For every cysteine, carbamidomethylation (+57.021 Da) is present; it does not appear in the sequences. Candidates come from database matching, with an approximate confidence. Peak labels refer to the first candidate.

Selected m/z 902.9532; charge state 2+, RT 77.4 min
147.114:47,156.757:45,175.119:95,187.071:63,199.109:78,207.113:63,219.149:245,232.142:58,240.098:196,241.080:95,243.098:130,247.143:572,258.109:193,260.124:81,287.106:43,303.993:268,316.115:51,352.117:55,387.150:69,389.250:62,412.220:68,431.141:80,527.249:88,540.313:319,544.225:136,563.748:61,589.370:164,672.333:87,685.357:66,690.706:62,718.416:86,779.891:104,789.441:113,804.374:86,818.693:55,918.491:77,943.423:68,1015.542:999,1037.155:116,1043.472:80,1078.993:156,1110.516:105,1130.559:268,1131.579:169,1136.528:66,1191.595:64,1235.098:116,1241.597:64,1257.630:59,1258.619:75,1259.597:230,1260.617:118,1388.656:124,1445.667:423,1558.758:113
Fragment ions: 1015.542 = y9; 247.143 = b2; 1445.667 = y13; 1130.559 = y10; 219.149 = a2; 1259.597 = y11; 589.370 = y5; 1388.656 = y12; 789.441 = y7; 1558.758 = y14; 779.891 = y14^2; 175.119 = y1; 718.416 = y6; 431.141 = int(GEED); 918.491 = y8; 1241.597 = y11-H2O; 187.071 = int(GE); 389.250 = y3; 316.115 = int(GEE)
Assignment: VFIGEEDPEAESLTLR [99%]
Mods: none
Chemical formula: C79H125N19O29
Calculated mass: 1803.8891 Da
Precursor mass error: +1.5 ppm
Intensity explained: 52%
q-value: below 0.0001
Protein match: Fermitin family homolog 3 (FERMT3, Q32LP0)
Residues the ladder does not order: V1-F2, S12-L13, T14-L15

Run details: Derived from Bos taurus. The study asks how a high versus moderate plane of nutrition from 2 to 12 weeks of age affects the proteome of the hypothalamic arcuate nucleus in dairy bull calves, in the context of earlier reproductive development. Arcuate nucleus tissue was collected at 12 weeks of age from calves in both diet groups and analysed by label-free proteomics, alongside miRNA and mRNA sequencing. Tissue homogenised with beads, protein extracted and digested with the PreOmics iST kit; peptides in 3% acetonitrile/0.1% formic acid analysed by label-free nanoLC-MS/MS on an M-Class UPLC coupled to a Q Exactive HF-X; MaxQuant/Andromeda search. Proteins were subjected to digestion with trypsin. Peptide fragmentation: HCD.